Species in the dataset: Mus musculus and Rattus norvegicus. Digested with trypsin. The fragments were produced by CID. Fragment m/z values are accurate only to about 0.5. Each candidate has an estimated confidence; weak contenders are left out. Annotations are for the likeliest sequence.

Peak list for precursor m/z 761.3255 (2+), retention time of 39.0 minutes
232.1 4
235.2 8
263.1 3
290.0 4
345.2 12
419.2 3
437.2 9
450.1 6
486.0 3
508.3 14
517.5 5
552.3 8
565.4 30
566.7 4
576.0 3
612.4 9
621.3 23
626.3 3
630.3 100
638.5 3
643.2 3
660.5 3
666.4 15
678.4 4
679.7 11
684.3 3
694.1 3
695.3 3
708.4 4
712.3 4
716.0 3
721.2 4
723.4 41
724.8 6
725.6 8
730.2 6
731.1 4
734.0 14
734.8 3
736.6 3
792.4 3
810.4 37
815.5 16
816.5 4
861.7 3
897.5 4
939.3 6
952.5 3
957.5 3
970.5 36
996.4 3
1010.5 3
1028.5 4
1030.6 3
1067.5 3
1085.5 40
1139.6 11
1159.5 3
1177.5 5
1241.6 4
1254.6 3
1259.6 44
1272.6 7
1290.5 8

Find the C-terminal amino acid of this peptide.
Arginine, symbol R.

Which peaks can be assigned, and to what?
{"y(11)²⁺": 630.3, "y(11)": 1259.6, "y(7)": 723.4, "y(10)": 1085.5, "y(8)": 810.4, "y(9)": 970.5, "y(5)": 565.4, "y(11)-H2O²⁺": 621.3, "y(6)": 666.4, "y(4)": 508.3, "y(3)": 345.2, "y(12)²⁺": 679.7, "b(3)": 437.2, "b(4)": 552.3, "b(11)": 1290.5, "a(2)": 235.2, "b(11)-H2O": 1272.6, "b(8)-H2O": 939.3, "b(10)": 1177.5, "b(5)": 712.3, "y(2)": 232.1, "y(11)-H2O": 1241.6, "b(8)": 957.5, "b(2)": 263.1, "a(5)": 684.3, "y(10)-H2O": 1067.5, "b(10)-H2O": 1159.5, "y(9)-H2O": 952.5, "b(9)-H2O": 996.4, "y(8)-H2O": 792.4, "b(3)-H2O": 419.2}

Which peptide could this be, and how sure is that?
YVC[Propionamide]DC[Carbamidomethyl]SGTGYLGR (confidence 90%)

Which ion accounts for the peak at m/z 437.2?
m/z 437.2, ion b(3), the first 3 residues (YVC), charge 1+.

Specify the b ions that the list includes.
b2, b3, b4, b5, b8, b10 and b11.

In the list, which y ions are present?
y2, y3, y4, y5, y6, y7, y8, y9, y10, y11 and y12.